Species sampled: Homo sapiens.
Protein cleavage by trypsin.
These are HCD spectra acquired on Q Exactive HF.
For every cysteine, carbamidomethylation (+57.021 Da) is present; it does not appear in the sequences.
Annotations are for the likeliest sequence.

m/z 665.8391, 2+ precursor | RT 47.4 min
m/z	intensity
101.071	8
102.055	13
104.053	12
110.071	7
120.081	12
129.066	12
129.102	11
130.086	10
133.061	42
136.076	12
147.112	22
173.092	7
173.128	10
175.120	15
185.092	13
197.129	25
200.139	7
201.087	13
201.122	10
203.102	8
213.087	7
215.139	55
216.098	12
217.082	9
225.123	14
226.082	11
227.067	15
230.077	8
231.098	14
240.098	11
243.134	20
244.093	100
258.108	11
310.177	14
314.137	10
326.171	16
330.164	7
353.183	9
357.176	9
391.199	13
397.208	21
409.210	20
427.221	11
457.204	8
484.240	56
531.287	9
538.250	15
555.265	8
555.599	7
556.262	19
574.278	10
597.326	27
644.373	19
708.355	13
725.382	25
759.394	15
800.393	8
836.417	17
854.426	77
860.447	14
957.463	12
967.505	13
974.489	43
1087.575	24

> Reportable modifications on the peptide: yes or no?
No modification to report.

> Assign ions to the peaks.
175.120 [y1 +R]; 531.287 [y4 +NLE]; 644.373 [y5 +L]; 759.394 [y6 +D]; 860.447 [y7 +T]; 974.489 [y8 +N]; 1087.575 [y9 +I]; 244.093 [b2 +DQ]; 357.176 [b3 +I]; 957.463 [y8-NH3]; 226.082 [b2-H2O]; 227.067 [b2-NH3]; 216.098 [a2]; 330.164 [internal TDL]; 101.071 [Q immonium]; 102.055 [E immonium]

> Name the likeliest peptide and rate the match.
DQINTDLNLER
Reliability: 90%

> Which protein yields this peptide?
Myosin-9 (MYH9, P35579), residues 1760 to 1770.